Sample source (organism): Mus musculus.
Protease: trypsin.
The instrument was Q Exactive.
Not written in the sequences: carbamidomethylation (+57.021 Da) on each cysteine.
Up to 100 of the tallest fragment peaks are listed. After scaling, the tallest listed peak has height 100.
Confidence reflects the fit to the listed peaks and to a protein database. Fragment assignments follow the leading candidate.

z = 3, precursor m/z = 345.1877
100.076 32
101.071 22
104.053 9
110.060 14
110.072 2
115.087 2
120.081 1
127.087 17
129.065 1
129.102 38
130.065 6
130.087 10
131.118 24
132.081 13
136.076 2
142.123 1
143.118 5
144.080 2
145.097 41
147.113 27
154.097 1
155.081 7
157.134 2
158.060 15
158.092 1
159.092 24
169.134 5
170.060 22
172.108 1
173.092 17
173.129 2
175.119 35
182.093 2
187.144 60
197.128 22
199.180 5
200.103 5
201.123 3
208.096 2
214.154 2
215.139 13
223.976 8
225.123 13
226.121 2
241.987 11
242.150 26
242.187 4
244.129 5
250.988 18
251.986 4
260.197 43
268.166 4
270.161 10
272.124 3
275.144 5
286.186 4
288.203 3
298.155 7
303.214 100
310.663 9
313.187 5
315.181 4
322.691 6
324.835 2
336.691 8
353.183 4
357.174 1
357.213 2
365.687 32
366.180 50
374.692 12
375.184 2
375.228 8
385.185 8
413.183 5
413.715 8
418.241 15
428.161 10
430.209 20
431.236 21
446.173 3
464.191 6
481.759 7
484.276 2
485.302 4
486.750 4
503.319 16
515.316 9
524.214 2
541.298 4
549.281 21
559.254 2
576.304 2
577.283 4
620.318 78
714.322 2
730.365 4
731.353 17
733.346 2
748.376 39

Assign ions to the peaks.
y1 +R at 175.12 | y2 +K at 303.21 | y3 +D at 418.24 | y4 +M at 549.28 | y4²⁺ at 275.14 | y5 +A at 620.32 | y5²⁺ at 310.66 | y6 +Q at 748.38 | y6²⁺ at 374.69 | y7²⁺ +L at 431.24 | y8²⁺ +T at 481.76 | b2 +AT at 173.09 | y1-NH3 at 158.09 | y2-NH3 at 286.19 | y6-H2O at 730.37 | y6-H2O²⁺ at 365.69 | y6-NH3²⁺ at 366.18 | b2-H2O at 155.08 | b3-H2O at 268.17 | a2 at 145.10 | QA-CO internal at 172.11 | TL-CO internal at 187.14 | TL-H2O internal at 197.13 | QA internal at 200.10 | LQ-CO internal at 214.15 | TL internal at 215.14 | LQ internal at 242.15 | DK internal at 244.13 | LQA internal at 313.19 | QAMD internal at 446.17 | Imm-Q at 101.07 | Imm-M at 104.05

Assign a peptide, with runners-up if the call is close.
ATLQAMDKR, 0.99

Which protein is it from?
Kynurenine--oxoglutarate transaminase 1 (Kyat1, Q8BTY1), residues 406 to 414.

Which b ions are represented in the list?
b2.

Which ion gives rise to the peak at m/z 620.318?
Assignment for m/z 620.318: y5, i.e. the last 5 residues (AMDKR), charge 1+.

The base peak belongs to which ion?
That's y2 at m/z 303.214, in other words the last 2 residues (KR), charge 1+.